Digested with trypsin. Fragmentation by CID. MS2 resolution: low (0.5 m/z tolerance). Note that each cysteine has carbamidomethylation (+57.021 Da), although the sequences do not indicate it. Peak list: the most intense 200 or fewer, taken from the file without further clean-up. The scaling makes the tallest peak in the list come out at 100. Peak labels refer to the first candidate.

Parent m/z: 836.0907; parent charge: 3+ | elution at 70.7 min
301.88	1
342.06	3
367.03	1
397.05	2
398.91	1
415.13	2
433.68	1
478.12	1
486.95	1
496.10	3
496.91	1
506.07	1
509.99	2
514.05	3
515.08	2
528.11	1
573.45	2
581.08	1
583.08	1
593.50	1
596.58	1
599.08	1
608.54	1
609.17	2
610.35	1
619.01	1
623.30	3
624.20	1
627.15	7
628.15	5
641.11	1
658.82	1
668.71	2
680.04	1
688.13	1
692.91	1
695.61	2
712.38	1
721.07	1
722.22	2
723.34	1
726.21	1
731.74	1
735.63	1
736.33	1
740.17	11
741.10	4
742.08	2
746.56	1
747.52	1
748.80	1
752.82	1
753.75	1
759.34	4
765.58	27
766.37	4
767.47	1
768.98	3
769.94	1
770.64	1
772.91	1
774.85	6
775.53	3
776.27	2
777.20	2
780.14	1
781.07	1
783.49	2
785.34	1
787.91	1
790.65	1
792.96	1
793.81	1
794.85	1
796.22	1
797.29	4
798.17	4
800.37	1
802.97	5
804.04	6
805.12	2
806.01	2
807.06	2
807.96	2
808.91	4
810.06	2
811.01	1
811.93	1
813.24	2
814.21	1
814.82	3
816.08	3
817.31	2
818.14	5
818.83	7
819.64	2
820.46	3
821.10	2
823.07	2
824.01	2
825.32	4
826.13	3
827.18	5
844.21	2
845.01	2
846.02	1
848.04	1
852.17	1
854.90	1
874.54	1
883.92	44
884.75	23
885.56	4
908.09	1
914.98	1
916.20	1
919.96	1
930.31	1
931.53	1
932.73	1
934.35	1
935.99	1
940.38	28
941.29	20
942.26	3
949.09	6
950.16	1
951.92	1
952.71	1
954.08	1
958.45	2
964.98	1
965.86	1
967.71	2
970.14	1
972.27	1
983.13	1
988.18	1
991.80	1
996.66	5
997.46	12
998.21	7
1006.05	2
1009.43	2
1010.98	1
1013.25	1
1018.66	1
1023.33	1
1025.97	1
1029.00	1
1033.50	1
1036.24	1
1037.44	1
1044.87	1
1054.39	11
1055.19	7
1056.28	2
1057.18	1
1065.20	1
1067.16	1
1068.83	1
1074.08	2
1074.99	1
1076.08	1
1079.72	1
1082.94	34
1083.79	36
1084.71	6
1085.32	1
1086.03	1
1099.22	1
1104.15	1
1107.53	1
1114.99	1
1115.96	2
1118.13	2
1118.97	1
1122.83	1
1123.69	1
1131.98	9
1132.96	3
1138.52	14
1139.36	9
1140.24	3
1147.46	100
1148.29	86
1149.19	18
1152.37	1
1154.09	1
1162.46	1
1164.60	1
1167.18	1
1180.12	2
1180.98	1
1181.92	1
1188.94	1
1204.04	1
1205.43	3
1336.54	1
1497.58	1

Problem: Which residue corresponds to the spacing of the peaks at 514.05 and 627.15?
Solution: The match is leucine or isoleucine (L/I): gap 113.10, residue mass 113.08.

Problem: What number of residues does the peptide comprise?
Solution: Length: 22 residues.

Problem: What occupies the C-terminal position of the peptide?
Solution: Lysine, written K.

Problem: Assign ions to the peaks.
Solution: y7 797.29; y11^2+ 623.30; y13^2+ +YQ 768.98; y16^2+ +LDD 940.38; y17^2+ +L 997.46; y18^2+ +D 1054.39; y19^2+ +G 1082.94; y20^2+ +E 1147.46; y20^3+ 765.58; b3 +VIE 342.06; b5 +GD 514.05; b6 +L 627.15; b20^2+ 1131.98; y20-H2O^2+ 1138.52; b5-H2O 496.10; b6-H2O 609.17; y6 or b7 740.17; y15^2+ or b16^2+ 883.92; b5-H2O isotope 496.91; b6-H2O isotope 610.35

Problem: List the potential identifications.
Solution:
  VIEGDLLDDYQSM(+15.99)TIGFHVIPK	high

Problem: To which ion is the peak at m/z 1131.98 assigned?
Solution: m/z 1131.98 is b20^2+: the first 20 residues (VIEGDLLDDYQSMTIGFHVI), charge 2+.